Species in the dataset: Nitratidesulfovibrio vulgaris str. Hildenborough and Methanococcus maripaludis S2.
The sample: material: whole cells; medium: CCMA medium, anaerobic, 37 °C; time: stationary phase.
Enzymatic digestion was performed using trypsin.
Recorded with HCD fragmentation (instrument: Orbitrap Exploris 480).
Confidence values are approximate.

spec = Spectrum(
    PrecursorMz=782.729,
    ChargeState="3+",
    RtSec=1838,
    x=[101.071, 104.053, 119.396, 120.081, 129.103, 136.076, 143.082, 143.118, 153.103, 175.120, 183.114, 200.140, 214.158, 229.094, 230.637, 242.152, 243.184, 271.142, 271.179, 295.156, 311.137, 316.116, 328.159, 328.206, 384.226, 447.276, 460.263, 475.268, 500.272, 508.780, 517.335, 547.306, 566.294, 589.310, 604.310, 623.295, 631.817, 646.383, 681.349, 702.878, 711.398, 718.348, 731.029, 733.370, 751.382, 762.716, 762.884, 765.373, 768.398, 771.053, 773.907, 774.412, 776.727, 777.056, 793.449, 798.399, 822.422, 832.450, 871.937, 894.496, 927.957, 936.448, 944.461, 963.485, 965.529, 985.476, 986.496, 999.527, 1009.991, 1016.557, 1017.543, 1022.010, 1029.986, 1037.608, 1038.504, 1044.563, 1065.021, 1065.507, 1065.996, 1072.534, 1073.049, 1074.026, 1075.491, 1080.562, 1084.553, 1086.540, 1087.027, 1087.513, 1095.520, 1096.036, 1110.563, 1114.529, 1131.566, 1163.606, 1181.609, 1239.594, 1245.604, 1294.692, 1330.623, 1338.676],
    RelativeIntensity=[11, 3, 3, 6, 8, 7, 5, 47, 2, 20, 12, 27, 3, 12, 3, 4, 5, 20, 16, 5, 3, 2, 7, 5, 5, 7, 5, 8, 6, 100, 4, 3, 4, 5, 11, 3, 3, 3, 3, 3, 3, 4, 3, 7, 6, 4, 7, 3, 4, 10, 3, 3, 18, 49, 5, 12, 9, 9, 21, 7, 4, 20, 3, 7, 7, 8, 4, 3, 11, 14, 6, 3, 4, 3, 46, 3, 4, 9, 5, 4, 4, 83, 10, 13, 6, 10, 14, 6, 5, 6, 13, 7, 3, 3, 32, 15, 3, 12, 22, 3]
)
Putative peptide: not identified
Precursor neutral mass: 2345.165 Da